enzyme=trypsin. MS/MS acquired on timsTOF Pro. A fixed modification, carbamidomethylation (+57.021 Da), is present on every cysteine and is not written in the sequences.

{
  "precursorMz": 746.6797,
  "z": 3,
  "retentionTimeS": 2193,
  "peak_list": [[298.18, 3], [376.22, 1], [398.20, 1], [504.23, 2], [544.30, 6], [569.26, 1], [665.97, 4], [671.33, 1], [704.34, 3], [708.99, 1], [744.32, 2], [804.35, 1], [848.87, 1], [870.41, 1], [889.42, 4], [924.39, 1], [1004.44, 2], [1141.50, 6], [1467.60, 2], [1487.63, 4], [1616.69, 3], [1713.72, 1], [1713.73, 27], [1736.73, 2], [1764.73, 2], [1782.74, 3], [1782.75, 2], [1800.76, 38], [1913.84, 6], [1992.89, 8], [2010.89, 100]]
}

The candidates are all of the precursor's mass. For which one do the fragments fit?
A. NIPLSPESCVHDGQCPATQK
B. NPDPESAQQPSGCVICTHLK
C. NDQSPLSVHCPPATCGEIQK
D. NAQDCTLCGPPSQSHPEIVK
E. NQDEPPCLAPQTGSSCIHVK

A = NIPLSPESCVHDGQCPATQK. Matched ions (b and y): 13 for A, 1 for B, 0 for C, 1 for D and 1 for E.

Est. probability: 0.99
Marked peaks: 2010.89 is y18, 1800.76 is y16, 1713.73 is y15, 1992.89 is y18-H2O, 1913.84 is y17, 544.30 is y5, 1141.50 is y10, 889.42 is y8, 1487.63 is y13, 1616.69 is y14, 298.18 is PLS internal, 704.34 is y6, 744.32 is y13(2+), 1004.44 is y9, 1782.75 is y16-H2O, 376.22 is y3, 398.20 is PATQ internal